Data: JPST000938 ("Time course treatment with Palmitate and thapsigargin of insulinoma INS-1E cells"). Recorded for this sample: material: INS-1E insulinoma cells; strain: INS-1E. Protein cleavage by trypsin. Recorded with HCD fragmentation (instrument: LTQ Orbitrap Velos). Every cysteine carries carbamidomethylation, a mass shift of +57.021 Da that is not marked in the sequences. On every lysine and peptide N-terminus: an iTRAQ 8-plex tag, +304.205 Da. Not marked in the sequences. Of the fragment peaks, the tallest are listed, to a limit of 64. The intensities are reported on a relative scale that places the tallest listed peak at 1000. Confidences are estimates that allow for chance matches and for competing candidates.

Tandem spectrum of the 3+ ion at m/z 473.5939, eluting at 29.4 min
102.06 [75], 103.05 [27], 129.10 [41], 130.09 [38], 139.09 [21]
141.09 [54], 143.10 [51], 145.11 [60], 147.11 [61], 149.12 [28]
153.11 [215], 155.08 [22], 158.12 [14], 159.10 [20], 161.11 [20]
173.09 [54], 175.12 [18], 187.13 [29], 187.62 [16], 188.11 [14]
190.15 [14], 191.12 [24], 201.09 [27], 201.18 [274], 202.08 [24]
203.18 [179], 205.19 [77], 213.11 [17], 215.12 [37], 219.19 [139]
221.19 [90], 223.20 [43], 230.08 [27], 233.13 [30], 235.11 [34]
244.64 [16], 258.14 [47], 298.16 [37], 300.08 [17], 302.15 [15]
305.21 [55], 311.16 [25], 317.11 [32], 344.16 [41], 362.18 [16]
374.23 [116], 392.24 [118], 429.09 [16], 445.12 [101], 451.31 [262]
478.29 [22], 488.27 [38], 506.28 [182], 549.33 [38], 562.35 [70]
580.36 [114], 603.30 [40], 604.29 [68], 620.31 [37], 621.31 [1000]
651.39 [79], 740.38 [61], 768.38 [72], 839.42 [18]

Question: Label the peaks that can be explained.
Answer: 451.31 (y1 +K), 580.36 (y2 +E), 651.39 (y3 +A), 392.24 (b1 +S), 506.28 (b2 +N), 621.31 (b3 +D), 768.38 (b4 +F), 839.42 (b5 +A), 562.35 (y2-18), 488.27 (b2-18), 603.30 (b3-18), 604.29 (b3-17), 478.29 (a2), 740.38 (a4), 173.09 (int(AE-28)), 201.09 (int(AE)), 202.08 (int(ND-28)), 230.08 (int(ND)), 102.06 (E immonium), 305.21 (whole tag)

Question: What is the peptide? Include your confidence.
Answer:
#1 SNDFAEK (confidence 0.99)

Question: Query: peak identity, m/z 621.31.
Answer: m/z 621.31 = b3; the first 3 residues (SND), charge 1+.